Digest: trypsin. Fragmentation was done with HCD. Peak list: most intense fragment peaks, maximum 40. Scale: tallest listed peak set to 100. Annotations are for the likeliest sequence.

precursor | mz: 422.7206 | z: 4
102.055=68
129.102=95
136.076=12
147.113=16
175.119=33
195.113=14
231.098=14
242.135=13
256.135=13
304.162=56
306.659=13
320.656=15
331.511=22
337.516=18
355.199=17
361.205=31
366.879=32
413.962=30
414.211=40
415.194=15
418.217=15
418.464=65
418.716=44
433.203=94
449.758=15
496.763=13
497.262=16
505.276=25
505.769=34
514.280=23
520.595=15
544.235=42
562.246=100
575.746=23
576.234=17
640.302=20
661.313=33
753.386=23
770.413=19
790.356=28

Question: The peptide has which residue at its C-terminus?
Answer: The residue is arginine (R).

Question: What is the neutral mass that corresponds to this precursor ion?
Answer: First m/z − 1.00728, then × 4: 1686.853 Da.

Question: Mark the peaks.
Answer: 175.119: y(1); 304.162: y(2); 433.203: y(3); 562.246: y(4); 661.313: y(5); 790.356: y(6); 520.595: y(12) 3+; 770.413: b(6); 449.758: b(7) 2+; 514.280: b(8) 2+; 415.194: y(3)-H2O; 544.235: y(4)-H2O; 256.135: b(4)-NH3 2+; 640.302: b(5)-NH3; 320.656: b(5)-NH3 2+; 753.386: b(6)-NH3; 505.276: b(8)-H2O 2+; 505.769: b(8)-NH3 2+; 418.217: parent-H2O 4+; 418.464: parent-NH3 4+; 102.055: immonium E; 418.716: parent-NH3 4+ iso1

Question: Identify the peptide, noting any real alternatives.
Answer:
1. KRNEELKEVEEER - 99%

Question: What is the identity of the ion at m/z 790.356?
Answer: m/z 790.356 is identified as y(6), representing the last 6 residues (EVEEER), charge 1+.

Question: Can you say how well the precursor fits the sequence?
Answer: -0.2 ppm, based on a calculated m/z of 422.7207.

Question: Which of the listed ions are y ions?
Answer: y1, y2, y3, y4, y5, y6 and y12.